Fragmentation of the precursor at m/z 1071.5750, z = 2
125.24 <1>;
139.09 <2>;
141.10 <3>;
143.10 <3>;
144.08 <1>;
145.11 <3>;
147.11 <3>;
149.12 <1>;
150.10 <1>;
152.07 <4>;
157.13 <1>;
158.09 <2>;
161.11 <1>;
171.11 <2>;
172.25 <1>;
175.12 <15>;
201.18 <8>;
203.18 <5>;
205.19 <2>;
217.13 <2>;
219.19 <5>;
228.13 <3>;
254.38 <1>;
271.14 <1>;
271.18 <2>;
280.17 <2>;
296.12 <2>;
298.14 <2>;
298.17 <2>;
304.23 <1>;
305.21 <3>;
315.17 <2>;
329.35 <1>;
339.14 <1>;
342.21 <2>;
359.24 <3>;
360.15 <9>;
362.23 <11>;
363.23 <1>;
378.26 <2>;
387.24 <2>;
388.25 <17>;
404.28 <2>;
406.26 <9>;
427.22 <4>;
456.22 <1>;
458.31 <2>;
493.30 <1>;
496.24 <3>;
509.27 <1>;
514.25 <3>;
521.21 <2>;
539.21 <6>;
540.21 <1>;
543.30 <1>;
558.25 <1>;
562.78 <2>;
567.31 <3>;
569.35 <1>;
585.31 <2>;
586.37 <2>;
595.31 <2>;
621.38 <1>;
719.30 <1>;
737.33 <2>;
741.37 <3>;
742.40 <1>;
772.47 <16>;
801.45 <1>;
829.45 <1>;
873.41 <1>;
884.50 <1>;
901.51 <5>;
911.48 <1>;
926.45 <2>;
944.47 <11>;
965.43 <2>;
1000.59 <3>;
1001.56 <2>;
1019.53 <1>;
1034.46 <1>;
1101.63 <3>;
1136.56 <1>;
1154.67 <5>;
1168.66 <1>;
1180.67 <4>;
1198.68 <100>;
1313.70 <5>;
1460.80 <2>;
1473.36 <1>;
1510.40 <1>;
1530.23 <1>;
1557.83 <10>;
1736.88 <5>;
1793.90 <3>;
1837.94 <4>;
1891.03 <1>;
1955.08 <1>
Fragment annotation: none made
Hits: unassigned
Neutral mass: 2141.135 Da

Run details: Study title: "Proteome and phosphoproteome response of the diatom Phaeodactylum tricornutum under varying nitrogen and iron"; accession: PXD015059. Sample species: Phaeodactylum tricornutum. Sample details: material: cells. Digestion: trypsin. Spectra from LTQ Orbitrap Velos.